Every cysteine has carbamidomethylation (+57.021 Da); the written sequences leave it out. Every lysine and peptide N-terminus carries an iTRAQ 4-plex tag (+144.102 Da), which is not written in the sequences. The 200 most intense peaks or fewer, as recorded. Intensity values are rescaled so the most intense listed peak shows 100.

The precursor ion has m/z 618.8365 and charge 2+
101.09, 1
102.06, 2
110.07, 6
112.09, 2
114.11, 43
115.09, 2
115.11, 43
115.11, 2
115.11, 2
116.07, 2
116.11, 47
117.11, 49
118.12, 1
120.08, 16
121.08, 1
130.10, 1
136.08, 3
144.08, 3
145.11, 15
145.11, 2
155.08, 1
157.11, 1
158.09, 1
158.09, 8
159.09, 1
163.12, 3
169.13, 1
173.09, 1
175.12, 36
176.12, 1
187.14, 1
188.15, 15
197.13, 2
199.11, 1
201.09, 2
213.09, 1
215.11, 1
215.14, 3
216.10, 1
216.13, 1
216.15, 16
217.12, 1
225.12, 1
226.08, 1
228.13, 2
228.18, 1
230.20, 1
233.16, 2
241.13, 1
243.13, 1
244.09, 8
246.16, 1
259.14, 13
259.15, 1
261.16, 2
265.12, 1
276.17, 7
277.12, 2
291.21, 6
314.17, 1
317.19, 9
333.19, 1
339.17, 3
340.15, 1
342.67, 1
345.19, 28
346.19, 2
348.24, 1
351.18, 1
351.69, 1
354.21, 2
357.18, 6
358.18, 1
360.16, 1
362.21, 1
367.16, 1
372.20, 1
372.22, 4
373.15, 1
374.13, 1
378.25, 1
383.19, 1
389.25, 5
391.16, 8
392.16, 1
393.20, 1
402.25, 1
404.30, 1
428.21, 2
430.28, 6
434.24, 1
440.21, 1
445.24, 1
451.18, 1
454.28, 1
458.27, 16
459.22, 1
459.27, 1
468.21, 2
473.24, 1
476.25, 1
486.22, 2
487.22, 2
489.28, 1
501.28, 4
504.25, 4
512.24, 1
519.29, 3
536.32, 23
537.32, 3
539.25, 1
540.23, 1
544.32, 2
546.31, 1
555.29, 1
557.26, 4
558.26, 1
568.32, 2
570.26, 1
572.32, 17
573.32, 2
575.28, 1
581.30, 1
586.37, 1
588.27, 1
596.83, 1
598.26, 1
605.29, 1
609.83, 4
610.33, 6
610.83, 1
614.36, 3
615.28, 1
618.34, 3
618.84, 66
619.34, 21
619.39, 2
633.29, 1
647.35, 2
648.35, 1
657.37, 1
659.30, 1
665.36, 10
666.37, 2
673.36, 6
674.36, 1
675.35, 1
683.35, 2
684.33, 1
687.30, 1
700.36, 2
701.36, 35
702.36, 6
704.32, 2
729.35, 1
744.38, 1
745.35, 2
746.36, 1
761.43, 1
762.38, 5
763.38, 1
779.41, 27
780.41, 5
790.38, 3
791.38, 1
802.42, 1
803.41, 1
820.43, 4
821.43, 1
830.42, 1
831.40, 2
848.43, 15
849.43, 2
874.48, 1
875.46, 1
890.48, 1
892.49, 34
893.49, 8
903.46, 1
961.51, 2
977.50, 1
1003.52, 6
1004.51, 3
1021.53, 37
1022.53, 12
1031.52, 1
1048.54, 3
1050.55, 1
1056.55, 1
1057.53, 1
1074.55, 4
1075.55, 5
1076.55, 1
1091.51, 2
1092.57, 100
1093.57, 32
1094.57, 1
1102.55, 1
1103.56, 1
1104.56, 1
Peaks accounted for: 618.84 [precursor++] | 117.11 [tag reporter] | 116.11 [tag reporter] | 114.11 [tag reporter] | 115.11 [tag reporter] | 1021.53 [y8+] | 175.12 [y1+] | 701.36 [b5+] | 892.49 [y7+] | 345.19 [b2+] | 779.41 [y6+] | 536.32 [y4+] | 619.34 [precursor++ isotope] | 572.32 [b4+] | 120.08 [imm. F] | 216.15 [b1+] | 458.27 [b3+] | 145.11 [cleaved tag] | 848.43 [b6+] | 188.15 [a1+] | 259.14 [y2-NH3+] | 1022.53 [y8+ isotope] | 665.36 [y5+] | 317.19 [a2+] | 244.09 [internal-NE] | 391.16 [internal-NEF] | 158.09 [y1-NH3+] | 893.49 [y7+ isotope] | 276.17 [y2+] | 1003.52 [y8-H2O+] | 673.36 [a5+] | 357.18 [internal-ELN] | 430.28 [a3+] | 610.33 [precursor-NH3++] | 702.36 [b5+ isotope] | 389.25 [y3+] | 780.41 [y6+ isotope] | 762.38 [y6-NH3+] | 372.22 [y3-NH3+] | 609.83 [precursor-H2O++] | 504.25 [internal-LNEF] | 820.43 [a6+] | 537.32 [y4+ isotope] | 519.29 [y4-NH3+] | 215.14 [internal-LT] | 339.17 [internal-ELN-H2O] | 849.43 [b6+ isotope] | 486.22 [internal-ELNE] | 647.35 [y5-H2O+] | 573.32 [b4+ isotope] | 961.51 [b7+] | 102.06 [imm. E] | 228.13 [internal-LN] | 544.32 [a4+] | 277.12 [internal-EF] | 683.35 [b5-H2O+] | 197.13 [internal-LT-H2O] | 261.16 [internal-FL] | 233.16 [internal-FL-CO] | 115.11 [tag reporter] | 666.37 [y5+ isotope] | 831.40 [b6-NH3+] | 115.11 [tag reporter] | 112.09 [imm. R-NH3] | 346.19 [b2+ isotope] | 187.14 [internal-LT-CO] | 157.11 [y1-H2O+] | 555.29 [b4-NH3+] | 459.27 [b3+ isotope] | 830.42 [b6-H2O+] | 118.12 [tag reporter isotope] | 875.46 [y7-NH3+] | 176.12 [y1+ isotope] | 684.33 [b5-NH3+] | 763.38 [y6-NH3+ isotope] | 610.83 [precursor-NH3++ isotope] | 216.10 [internal-NE-CO] | 226.08 [internal-NE-H2O] | 874.48 [y7-H2O+] | 225.12 [internal-EL-H2O] | 373.15 [internal-NEF-H2O] | 243.13 [internal-EL] | 121.08 [imm. F isotope] | 392.16 [internal-NEF isotope] | 674.36 [a5+ isotope] | 362.21 [internal-FLT] | 821.43 [a6+ isotope] | 358.18 [internal-ELN isotope]
Sequence: AELNEFLTR
Estimated confidence: 99%
Calculated monoisotopic mass: 1235.6632 Da; Precursor mass error: -3.8 ppm; Matched intensity: 74%; Backbone bonds with an ion: 8 of 8; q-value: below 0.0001; From protein: Small ribosomal subunit protein uS3 (Rps3, P62908); Species: Mus musculus; Precursor neutral mass: 1235.658 Da; Order taken from the database: none

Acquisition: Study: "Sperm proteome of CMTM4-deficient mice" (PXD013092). Source organism: Mus musculus. Experimental condition: material: sperm; itraq mix: Cmtm4 knockout and wild type. Enzyme: trypsin. Measurements were performed with Q Exactive as the instrument.